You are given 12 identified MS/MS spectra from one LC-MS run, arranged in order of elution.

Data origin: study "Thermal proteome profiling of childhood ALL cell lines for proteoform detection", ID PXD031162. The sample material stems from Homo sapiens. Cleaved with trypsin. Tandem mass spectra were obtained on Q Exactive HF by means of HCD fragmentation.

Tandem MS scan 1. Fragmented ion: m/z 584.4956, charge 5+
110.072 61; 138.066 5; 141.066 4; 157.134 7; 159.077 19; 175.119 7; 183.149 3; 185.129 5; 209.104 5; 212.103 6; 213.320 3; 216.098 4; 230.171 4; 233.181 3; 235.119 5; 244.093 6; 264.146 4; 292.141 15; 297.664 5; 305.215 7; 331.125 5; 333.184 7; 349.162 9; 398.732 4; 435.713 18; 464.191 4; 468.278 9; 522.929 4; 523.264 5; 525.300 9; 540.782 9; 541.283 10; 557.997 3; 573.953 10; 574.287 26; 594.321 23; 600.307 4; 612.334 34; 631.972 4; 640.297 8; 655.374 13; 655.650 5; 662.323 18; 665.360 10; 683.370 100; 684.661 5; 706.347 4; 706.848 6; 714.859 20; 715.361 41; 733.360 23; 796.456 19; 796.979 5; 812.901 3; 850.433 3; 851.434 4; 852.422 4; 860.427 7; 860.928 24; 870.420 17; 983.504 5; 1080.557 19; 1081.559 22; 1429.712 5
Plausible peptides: {"(+304.21)-YGSALASAGDPGHPNHPLHASQNSAR selected as M+2": "90%", "(+304.21)-YGSALASAGDPGHPN(+0.98)HPLHASQNSAR selected as M+1": "10%"}
Deamidation and a 13C precursor both add about 1 Da.
Explained intensity: 88%; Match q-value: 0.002; Precursor neutral mass: 2917.442 Da (M+2 peak); Residues whose order the peaks leave open: A6-D10, P11-H13, P14-H16, S21-A25
Peak identities under the best match: imm H at 110.072, int(SA-18) at 141.066, int(AL-28) at 157.134, int(SA) at 159.077, y1 at 175.119, int(AL) at 185.129, int(HA) at 209.104, int(PN) at 212.103, int(SQ) at 216.098, int(HP) at 235.119, int(AGD) at 244.093, int(PGH) at 292.141, intact tag at 305.215, int(SAGD) at 331.125, int(HPN) at 349.162, y8^2+ at 435.713, b1 at 468.278, b2 at 525.300, y10^2+ at 540.782, y10^2+ 13C at 541.283, y16^3+ at 573.953, y16^3+ 13C at 574.287, b3-18 at 594.321, y11-18^2+ at 600.307, b3 at 612.334, int(PGHPNH) at 640.297, a4 at 655.374, y6 at 662.323, b4-18 at 665.360, b4 at 683.370, y13-17^2+ at 706.347, y13-17^2+ 13C at 706.848, y13^2+ at 714.859, y13^2+ 13C at 715.361, y7 at 733.360, b5 at 796.456, y16^2+ at 860.427, y16^2+ 13C at 860.928, y8 at 870.420, y9 at 983.504, y10 at 1080.557, y10 13C at 1081.559

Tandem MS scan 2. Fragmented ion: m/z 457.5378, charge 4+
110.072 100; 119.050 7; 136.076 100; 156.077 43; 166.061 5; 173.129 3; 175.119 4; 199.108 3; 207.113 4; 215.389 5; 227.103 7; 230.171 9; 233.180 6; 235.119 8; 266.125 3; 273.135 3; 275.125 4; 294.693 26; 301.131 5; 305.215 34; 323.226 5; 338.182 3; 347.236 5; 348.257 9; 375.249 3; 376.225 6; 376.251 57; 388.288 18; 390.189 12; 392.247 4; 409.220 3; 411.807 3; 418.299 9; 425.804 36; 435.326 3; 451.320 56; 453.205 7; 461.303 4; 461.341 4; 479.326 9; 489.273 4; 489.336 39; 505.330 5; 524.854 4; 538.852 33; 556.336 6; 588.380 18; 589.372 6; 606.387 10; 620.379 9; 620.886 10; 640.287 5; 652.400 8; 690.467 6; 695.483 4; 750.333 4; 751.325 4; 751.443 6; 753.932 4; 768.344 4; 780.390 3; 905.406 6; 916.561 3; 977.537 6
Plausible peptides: {"(+304.21)-LK(+304.21)PEYHK(+304.21)": "95%"}
Precursor mass error: -0.8 ppm; Explained intensity: 56%; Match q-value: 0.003; Precursor neutral mass: 1826.122 Da; Residues whose order the peaks leave open: P3-E4
Peak identities: imm H at 110.072, imm Y at 136.076, int(PE-28) at 199.108, int(PE) at 227.103, int(YH-28) at 273.135, y2^2+ at 294.693, int(YH) at 301.131, intact tag at 305.215, y3^2+ at 376.225, b1 at 418.299, b2^2+ at 425.804, y1 at 451.320, y5^2+ at 489.273, b4^2+ at 538.852, y2 at 588.380, b5^2+ at 620.379, b5^2+ 13C at 620.886, y3 at 751.443, y5 at 977.537

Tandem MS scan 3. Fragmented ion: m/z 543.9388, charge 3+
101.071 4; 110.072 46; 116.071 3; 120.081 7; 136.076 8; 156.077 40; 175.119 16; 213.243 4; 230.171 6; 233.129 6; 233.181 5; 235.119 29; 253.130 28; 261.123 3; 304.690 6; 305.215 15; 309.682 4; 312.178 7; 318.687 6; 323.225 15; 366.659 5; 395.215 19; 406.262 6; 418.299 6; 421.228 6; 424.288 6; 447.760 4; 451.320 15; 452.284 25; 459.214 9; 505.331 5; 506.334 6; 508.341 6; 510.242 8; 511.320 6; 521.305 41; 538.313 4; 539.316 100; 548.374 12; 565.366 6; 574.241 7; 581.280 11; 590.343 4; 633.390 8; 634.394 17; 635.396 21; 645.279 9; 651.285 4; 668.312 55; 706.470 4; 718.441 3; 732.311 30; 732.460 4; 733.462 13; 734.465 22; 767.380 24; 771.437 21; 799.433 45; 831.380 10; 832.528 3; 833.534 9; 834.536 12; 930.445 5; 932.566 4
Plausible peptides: {"(+304.21)-FSPYVSADM(+15.99)HR": "99%"}
Precursor mass error: +0.2 ppm; Explained intensity: 61%; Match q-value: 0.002; Precursor neutral mass: 1628.795 Da; Residues whose order the peaks leave open: P3-Y4
Peak identities: imm H at 110.072, imm F at 120.081, imm Y at 136.076, y1 at 175.119, int(PY-28) at 233.129, int(PY) at 261.123, intact tag at 305.215, y2 at 312.178, y6^2+ at 366.659, y3-64 at 395.215, a1 at 424.288, b1 at 452.284, y3 at 459.214, y4-64 at 510.242, a2 at 511.320, b2-18 at 521.305, b2 at 539.316, y4 at 574.241, y5-64 at 581.280, y5 at 645.279, y6-64 at 668.312, y6 at 732.311, y7-64 at 767.380, a4 at 771.437, b4 at 799.433, y7 at 831.380, y8-64 at 930.445

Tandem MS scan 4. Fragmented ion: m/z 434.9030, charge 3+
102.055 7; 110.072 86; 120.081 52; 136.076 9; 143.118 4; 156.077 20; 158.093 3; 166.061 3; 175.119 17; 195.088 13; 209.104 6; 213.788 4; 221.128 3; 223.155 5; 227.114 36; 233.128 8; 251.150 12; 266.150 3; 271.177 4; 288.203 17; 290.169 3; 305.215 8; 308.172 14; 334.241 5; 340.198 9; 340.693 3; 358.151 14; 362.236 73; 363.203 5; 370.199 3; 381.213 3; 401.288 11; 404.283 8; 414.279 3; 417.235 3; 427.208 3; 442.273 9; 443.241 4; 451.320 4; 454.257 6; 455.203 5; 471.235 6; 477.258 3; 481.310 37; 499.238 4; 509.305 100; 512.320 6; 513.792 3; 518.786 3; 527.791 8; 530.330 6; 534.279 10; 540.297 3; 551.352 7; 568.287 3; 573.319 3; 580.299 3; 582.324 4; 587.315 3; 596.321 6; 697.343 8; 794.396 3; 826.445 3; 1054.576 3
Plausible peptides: {"(+304.21)-GFPYGHLHA": "99%"}
Precursor mass error: +2.3 ppm; Explained intensity: 70%; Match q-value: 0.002; Precursor neutral mass: 1301.687 Da; Residues whose order the peaks leave open: H8-A9
Peak identities: imm H at 110.072, imm F at 120.081, imm Y at 136.076, int(GH) at 195.088, y2-18 at 209.104, int(HL-28) at 223.155, y2 at 227.114, int(HL) at 251.150, intact tag at 305.215, int(GHL) at 308.172, a1 at 334.241, y3 at 340.198, int(YGH) at 358.151, b1 at 362.236, int(PYGH) at 455.203, y8^2+ at 471.235, y4 at 477.258, a2 at 481.310, b2 at 509.305, y5 at 534.279, int(PYGHL) at 568.287, y6 at 697.343, y7 at 794.396, b5 at 826.445

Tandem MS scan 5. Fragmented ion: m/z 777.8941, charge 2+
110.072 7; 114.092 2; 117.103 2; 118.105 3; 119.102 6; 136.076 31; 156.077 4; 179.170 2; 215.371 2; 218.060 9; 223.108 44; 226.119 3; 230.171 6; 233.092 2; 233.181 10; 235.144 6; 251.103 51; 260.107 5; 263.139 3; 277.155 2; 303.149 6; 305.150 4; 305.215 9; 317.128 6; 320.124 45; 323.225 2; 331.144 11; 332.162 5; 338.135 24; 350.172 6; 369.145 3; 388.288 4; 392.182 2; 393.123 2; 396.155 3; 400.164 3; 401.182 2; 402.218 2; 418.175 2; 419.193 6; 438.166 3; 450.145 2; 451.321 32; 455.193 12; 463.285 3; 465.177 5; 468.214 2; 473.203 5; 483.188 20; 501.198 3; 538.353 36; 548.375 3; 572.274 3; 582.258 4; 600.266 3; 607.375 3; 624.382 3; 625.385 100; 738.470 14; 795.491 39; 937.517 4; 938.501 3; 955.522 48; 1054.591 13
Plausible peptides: {"SYSYVC(+57.02)GISSK(+304.21)": "99%"}
Precursor mass error: +1.0 ppm; Explained intensity: 83%; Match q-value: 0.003; Precursor neutral mass: 1553.774 Da; Residues whose order the peaks leave open: S1-Y2
Peak identities: imm Y at 136.076, int(C(+57.02)G) at 218.060, a2 at 223.108, b2-18 at 233.092, int(YV-28) at 235.144, b2 at 251.103, int(VC(+57.02)) at 260.107, int(YV) at 263.139, intact tag at 305.215, int(VC(+57.02)G) at 317.128, b3-18 at 320.124, int(C(+57.02)GI) at 331.144, int(SYV-18) at 332.162, b3 at 338.135, int(SYV) at 350.172, int(C(+57.02)GIS) at 418.175, y1 at 451.321, a4 at 473.203, b4-18 at 483.188, b4 at 501.198, y2 at 538.353, a5 at 572.274, b5-18 at 582.258, b5 at 600.266, y3-18 at 607.375, y3 at 625.385, y4 at 738.470, y5 at 795.491, y6-18 at 937.517, y6-17 at 938.501, y6 at 955.522, y7 at 1054.591

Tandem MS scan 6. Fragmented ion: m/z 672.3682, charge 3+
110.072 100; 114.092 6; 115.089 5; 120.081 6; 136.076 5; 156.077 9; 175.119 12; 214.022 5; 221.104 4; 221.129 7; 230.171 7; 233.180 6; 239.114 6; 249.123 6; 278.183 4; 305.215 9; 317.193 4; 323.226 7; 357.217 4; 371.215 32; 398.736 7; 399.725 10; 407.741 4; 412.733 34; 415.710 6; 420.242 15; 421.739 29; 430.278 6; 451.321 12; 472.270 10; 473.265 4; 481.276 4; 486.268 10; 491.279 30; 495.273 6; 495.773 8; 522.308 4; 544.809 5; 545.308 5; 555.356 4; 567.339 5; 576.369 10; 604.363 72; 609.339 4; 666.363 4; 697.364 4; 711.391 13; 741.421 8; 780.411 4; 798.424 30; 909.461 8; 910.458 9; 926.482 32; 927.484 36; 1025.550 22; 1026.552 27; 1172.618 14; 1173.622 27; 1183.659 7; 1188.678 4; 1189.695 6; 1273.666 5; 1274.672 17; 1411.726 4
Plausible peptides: {"(+304.21)-N(+0.98)AIHTFVQSGSHLAAR selected as M+1": "90%"}
Explained intensity: 82%; Precursor neutral mass: 2014.083 Da (M+1 peak); Residues whose order the peaks leave open: G10-S11
Peak identities: imm H at 110.072, imm F at 120.081, y1 at 175.119, int(HT-18) at 221.104, int(TF-28) at 221.129, int(HT) at 239.114, int(TF) at 249.123, intact tag at 305.215, y3 at 317.193, b4^2+ at 371.215, b5-18^2+ at 412.733, b1 at 420.242, b5^2+ at 421.739, y4 at 430.278, b2-18 at 473.265, b6-18^2+ at 486.268, b2 at 491.279, b6^2+ at 495.273, b6^2+ 13C at 495.773, b7^2+ at 544.809, b7^2+ 13C at 545.308, y5 at 567.339, a3 at 576.369, b3 at 604.363, parent-17^3+ at 666.363, y7 at 711.391, b4 at 741.421, y8-18 at 780.411, y8 at 798.424, y9-17 at 909.461, y9-17 13C at 910.458, y9 at 926.482, y9 13C at 927.484, y10 at 1025.550, y10 13C at 1026.552, y11 at 1172.618, y11 13C at 1173.622, y12 at 1273.666, y12 13C at 1274.672

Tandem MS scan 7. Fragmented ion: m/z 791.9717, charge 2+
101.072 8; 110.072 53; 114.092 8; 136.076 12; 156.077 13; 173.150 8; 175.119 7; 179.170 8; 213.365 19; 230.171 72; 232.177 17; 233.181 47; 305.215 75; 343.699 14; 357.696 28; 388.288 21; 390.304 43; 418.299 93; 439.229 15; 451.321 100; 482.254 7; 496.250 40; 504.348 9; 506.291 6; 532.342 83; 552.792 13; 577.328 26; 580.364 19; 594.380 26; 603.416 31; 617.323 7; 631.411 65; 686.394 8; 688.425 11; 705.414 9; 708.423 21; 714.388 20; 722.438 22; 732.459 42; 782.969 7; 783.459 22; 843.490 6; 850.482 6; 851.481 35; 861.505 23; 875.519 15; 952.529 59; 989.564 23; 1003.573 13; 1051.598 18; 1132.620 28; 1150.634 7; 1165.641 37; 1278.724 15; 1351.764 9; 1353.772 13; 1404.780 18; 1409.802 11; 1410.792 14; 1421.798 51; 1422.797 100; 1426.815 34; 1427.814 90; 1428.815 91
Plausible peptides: {"(+304.21)-LNVTEQE(+14.02)K(+304.21)": "85%"}
Precursor mass error: +4.1 ppm; Explained intensity: 46%; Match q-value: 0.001; Precursor neutral mass: 1581.929 Da; Residues whose order the peaks leave open: none
Peak identities: imm Q at 101.072, intact tag at 305.215, a1 at 390.304, b1 at 418.299, y1 at 451.321, a2 at 504.348, b2 at 532.342, y2 at 594.380, a3 at 603.416, b3 at 631.411, y3-17 at 705.414, y3 at 722.438, b4 at 732.459, parent-18^2+ at 782.969, parent-17^2+ at 783.459, b5-18 at 843.490, y4 at 851.481, b5 at 861.505, y5 at 952.529, b6 at 989.564, y6 at 1051.598, b7 at 1132.620, y7 at 1165.641

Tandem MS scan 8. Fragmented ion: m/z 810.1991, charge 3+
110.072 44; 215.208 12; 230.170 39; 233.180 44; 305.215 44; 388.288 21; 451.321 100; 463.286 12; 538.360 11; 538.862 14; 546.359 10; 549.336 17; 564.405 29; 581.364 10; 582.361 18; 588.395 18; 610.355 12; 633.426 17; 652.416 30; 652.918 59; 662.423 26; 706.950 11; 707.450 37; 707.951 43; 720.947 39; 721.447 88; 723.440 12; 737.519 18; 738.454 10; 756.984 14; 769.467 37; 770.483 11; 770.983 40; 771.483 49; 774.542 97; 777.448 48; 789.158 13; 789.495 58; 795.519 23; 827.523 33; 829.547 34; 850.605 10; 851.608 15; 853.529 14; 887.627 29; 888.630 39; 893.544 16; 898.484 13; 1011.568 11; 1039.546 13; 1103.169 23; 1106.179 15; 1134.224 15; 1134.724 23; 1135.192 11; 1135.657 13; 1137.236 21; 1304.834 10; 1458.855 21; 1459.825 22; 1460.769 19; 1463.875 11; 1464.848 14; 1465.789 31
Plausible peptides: {"(+304.21)-K(+304.21)LPQVEHVLPLLK(+304.21) selected as M+2": "98%"}
Explained intensity: 45%; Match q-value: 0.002; Precursor neutral mass: 2427.575 Da (M+2 peak); Residues whose order the peaks leave open: P3-Q4, V5-E6, P10-L11
Peak identities: imm H at 110.072, intact tag at 305.215, y1 at 451.321, b4^2+ at 538.360, b4^2+ 13C at 538.862, y2 at 564.405, b6^2+ at 652.416, b6^2+ 13C at 652.918, b7^2+ at 720.947, b7^2+ 13C at 721.447, b1 at 737.519, b8^2+ at 770.483, b8^2+ 13C at 770.983, b8^2+ 13C2 at 771.483, y4 at 774.542, b2 at 850.605, b2 13C at 851.608, y5 at 887.627, y5 13C at 888.630

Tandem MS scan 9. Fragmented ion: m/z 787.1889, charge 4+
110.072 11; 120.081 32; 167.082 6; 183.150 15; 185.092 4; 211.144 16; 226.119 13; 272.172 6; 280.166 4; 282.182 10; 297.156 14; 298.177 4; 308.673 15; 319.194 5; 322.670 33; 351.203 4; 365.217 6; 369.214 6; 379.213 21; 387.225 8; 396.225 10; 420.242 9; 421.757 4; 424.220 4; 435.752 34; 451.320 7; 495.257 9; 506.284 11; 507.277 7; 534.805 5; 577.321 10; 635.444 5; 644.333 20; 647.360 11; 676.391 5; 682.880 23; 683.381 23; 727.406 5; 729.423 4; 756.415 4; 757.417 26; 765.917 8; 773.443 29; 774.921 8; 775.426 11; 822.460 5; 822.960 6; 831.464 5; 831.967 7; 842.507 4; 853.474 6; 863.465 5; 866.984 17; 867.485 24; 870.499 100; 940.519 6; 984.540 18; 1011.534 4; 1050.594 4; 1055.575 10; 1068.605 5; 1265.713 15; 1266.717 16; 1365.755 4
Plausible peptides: {"(+304.21)-DSHLIPTPQAPSIAFPLANPPVAPHPR selected as M+1": "99%"}
Explained intensity: 93%; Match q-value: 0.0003; Precursor neutral mass: 3144.726 Da (M+1 peak); Residues whose order the peaks leave open: P6-T7, P8-Q9, P11-S12, P16-L17, N19-P20, P24-H25, P26-R27
Peak identities: imm H at 110.072, imm F at 120.081, int(PS-18) at 167.082, int(IP-28) at 183.150, int(PS) at 185.092, int(IP) at 211.144, int(PQ) at 226.119, y2 at 272.172, int(PSI-18) at 280.166, int(PLA) at 282.182, int(PQA) at 297.156, int(PSI) at 298.177, b3^2+ at 322.670, int(PPVA) at 365.217, int(APSI) at 369.214, b4^2+ at 379.213, y7^2+ at 387.225, int(PLAN) at 396.225, b1 at 420.242, int(PTPQ) at 424.220, b5^2+ at 435.752, int(PTPQA) at 495.257, y4 at 506.284, b2 at 507.277, b7^2+ at 534.805, y5 at 577.321, b3 at 644.333, b9^2+ at 647.360, y6 at 676.391, b10^2+ at 682.880, b10^2+ 13C at 683.381, a4 at 729.423, y7-17 at 756.415, b4 at 757.417, b12-18^2+ at 765.917, y7 at 773.443, b12^2+ at 774.921, b12^2+ 13C at 775.426, b13-18^2+ at 822.460, b13-18^2+ 13C at 822.960, b13^2+ at 831.464, b13^2+ 13C at 831.967, a5 at 842.507, y8-17 at 853.474, b14^2+ at 866.984, b14^2+ 13C at 867.485, b5 at 870.499, b15^2+ at 940.519, y9 at 984.540, b7-18 at 1050.594, y10 at 1055.575, b7 at 1068.605, y12 at 1265.713, y12 13C at 1266.717

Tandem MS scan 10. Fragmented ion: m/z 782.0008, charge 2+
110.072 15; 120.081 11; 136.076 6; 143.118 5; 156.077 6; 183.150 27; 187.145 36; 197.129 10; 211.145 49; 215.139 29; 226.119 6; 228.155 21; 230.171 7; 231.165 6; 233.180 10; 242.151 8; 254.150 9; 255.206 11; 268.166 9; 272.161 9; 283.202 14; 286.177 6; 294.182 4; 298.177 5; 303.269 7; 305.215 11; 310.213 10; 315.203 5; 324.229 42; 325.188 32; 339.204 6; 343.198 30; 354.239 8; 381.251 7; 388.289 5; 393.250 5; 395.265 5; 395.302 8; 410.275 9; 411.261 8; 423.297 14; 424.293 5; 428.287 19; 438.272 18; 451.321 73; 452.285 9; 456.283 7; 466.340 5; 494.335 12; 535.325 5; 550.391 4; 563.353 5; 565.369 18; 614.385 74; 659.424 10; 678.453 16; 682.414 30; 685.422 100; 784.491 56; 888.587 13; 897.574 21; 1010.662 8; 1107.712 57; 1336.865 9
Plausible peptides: {"TLAGLPLLVAYK(+304.21)": "99%"}
Precursor mass error: +6.5 ppm; Explained intensity: 70%; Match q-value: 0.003; Precursor neutral mass: 1561.987 Da; Residues whose order the peaks leave open: T1-L2
Peak identities: imm Y at 136.076, int(LP-28) at 183.150, a2 at 187.145, b2-18 at 197.129, int(LP) at 211.145, b2 at 215.139, int(LAG) at 242.151, b3-18 at 268.166, b3 at 286.177, intact tag at 305.215, a4 at 315.203, int(LPL) at 324.229, b4-18 at 325.188, int(AGLP) at 339.204, b4 at 343.198, int(GLPL) at 381.251, int(PLLV) at 423.297, a5 at 428.287, b5-18 at 438.272, y1 at 451.321, b5 at 456.283, int(PLLVA) at 494.335, b6-18 at 535.325, y2 at 614.385, y3 at 685.422, y4 at 784.491, y5 at 897.574, y6 at 1010.662, y7 at 1107.712

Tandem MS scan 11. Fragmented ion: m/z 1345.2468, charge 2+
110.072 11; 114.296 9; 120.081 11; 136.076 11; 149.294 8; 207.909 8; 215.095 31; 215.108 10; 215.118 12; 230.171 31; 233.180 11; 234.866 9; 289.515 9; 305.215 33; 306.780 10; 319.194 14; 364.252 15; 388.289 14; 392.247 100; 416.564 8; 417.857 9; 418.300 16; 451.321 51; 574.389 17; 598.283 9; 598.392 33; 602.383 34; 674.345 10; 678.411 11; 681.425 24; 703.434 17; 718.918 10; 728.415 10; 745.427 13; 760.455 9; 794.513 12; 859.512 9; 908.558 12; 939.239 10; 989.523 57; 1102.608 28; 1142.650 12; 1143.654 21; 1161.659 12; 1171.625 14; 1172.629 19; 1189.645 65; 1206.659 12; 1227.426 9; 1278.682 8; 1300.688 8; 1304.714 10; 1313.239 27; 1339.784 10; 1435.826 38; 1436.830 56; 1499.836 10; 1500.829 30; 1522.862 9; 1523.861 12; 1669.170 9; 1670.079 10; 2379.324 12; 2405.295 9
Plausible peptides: {"(+304.21)-SPITGNDLSPPVSFNLM(+15.99)FK(+304.21) selected as M+1": "90%"}
Explained intensity: 65%; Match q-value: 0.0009; Precursor neutral mass: 2688.479 Da (M+1 peak); Residues whose order the peaks leave open: P2-I3, N6-D7, P10-V12, S13-L16
Peak identities: imm F at 120.081, intact tag at 305.215, a1 at 364.252, b1 at 392.247, y1 at 451.321, a3 at 574.389, int(PITGND) at 598.283, y2 at 598.392, b3 at 602.383, y3-64 at 681.425, b4 at 703.434, y3 at 745.427, b5 at 760.455, y4-64 at 794.513, y5-64 at 908.558, b7 at 989.523, b8 at 1102.608, y7-64 at 1142.650, y7-64 13C at 1143.654, b9-18 at 1171.625, b9-17 at 1172.629, b9 at 1189.645, y7 at 1206.659, y10-64 at 1435.826, y10-64 13C at 1436.830, y10 at 1499.836, y10 13C at 1500.829, y11-64 at 1522.862, y11-64 13C at 1523.861

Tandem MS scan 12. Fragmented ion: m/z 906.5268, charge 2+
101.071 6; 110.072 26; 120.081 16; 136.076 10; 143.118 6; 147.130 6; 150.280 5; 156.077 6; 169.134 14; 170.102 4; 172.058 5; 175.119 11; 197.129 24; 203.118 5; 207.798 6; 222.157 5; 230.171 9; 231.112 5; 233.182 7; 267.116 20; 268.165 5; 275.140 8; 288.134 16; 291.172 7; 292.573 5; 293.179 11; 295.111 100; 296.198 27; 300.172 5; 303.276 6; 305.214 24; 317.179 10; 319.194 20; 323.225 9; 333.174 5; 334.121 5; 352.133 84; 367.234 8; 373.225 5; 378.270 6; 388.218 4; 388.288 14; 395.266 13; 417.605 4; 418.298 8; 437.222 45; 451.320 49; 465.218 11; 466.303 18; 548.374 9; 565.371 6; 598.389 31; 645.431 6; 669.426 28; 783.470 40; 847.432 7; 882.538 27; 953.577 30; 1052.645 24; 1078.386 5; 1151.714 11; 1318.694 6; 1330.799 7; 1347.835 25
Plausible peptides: {"M(+15.99)FGIPVVVAVNAFK(+304.21)": "99%"}
Precursor mass error: +2.8 ppm; Explained intensity: 72%; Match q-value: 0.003; Precursor neutral mass: 1811.039 Da; Residues whose order the peaks leave open: M1-F2, P5-V6
Peak identities: imm F at 120.081, int(PV-28) at 169.134, int(PV) at 197.129, b2-64 at 231.112, a2 at 267.116, int(GIP) at 268.165, b3-64 at 288.134, b2 at 295.111, int(PVV) at 296.198, intact tag at 305.214, b3-18 at 334.121, b3 at 352.133, int(GIPV) at 367.234, int(PVVV) at 395.266, a4 at 437.222, y1 at 451.320, b4 at 465.218, int(PVVVA) at 466.303, int(PVVVAV) at 565.371, y2 at 598.389, y3 at 669.426, y4 at 783.470, y5 at 882.538, y6 at 953.577, y7 at 1052.645, y8 at 1151.714, y10-17 at 1330.799, y10 at 1347.835